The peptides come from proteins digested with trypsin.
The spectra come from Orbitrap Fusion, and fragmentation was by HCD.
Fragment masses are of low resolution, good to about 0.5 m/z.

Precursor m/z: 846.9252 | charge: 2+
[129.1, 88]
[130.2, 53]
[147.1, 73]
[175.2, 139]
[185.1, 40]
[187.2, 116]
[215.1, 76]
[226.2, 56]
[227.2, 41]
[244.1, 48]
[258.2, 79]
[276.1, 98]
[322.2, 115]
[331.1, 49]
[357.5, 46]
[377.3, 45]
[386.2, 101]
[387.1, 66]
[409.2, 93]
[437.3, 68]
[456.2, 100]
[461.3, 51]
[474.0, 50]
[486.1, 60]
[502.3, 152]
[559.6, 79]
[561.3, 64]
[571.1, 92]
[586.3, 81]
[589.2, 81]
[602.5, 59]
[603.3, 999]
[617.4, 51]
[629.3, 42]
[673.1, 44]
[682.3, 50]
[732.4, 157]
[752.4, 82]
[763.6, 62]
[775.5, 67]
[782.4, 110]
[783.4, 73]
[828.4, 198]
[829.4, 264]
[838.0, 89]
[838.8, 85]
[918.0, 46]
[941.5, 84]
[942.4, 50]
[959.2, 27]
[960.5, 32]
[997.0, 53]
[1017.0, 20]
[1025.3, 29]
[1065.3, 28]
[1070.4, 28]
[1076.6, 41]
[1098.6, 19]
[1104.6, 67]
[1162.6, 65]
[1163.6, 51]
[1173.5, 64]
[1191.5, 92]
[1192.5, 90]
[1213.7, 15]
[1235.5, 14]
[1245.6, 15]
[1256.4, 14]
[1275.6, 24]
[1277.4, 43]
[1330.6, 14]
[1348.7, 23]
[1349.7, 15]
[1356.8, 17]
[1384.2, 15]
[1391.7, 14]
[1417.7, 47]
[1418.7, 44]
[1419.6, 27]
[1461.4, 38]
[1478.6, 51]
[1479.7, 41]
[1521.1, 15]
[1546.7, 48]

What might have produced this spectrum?
TSRPDTAVIYSPEEK (confidence 0.99)

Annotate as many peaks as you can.
- 129.1: y1-H2O
- 147.1: y1
- 258.2: y2-H2O
- 276.1: y2
- 502.3: y4
- 589.2: y5
- 752.4: y6
- 828.4: b8
- 838.0: precursor-H2O 2+
- 838.8: precursor-NH3 2+
- 941.5: b9
- 942.4: b9 M+1
- 1076.6: a10
- 1104.6: b10
- 1173.5: b11-H2O
- 1191.5: b11
- 1330.6: y12-H2O
- 1348.7: y12
- 1349.7: y12 M+1
- 1417.7: b13
- 1418.7: b13 M+1
- 1546.7: b14

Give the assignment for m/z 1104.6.
Peak m/z 1104.6 -> b10: the first 10 residues (TSRPDTAVIY), charge 1+.